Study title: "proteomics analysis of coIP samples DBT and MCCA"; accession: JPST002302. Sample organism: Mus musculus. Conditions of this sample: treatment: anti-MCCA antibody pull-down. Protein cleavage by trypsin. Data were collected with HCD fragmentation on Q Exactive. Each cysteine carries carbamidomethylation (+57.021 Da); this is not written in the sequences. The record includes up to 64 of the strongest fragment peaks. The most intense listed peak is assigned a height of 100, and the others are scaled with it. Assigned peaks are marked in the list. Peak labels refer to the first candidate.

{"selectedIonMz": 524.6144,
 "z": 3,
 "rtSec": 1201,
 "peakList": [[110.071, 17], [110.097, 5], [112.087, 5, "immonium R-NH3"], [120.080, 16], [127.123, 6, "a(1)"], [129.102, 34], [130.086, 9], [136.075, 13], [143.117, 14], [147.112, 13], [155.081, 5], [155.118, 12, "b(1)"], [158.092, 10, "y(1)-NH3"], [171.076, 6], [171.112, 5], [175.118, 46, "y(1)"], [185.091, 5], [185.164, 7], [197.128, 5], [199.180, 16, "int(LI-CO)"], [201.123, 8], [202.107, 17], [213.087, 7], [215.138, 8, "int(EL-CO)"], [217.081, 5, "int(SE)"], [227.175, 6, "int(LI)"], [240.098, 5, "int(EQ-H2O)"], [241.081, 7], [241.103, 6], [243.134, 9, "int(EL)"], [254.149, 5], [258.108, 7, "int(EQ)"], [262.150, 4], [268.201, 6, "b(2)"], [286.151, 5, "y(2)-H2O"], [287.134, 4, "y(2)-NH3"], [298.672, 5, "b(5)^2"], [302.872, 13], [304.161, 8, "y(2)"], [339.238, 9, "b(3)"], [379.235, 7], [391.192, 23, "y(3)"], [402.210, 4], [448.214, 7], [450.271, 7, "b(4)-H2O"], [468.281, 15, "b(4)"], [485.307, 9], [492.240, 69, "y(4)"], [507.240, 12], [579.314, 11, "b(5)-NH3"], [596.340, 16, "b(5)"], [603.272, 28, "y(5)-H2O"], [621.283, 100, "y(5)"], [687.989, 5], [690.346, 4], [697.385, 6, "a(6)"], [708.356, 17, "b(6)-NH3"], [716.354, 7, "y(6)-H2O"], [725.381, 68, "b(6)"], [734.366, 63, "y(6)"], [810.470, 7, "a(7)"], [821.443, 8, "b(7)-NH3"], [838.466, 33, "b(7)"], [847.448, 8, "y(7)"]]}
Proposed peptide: (+26)-KLAEQELIETSER
Estimated confidence: 90%
PTMs: an acetaldehyde adduct on the N-terminus | Precursor mass error: +0.7 ppm | Intensity explained: 71% | Backbone bonds with an ion: 12 of 12 | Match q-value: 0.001 | Neutral mass: 1570.821 Da | Residues whose order the peaks leave open: none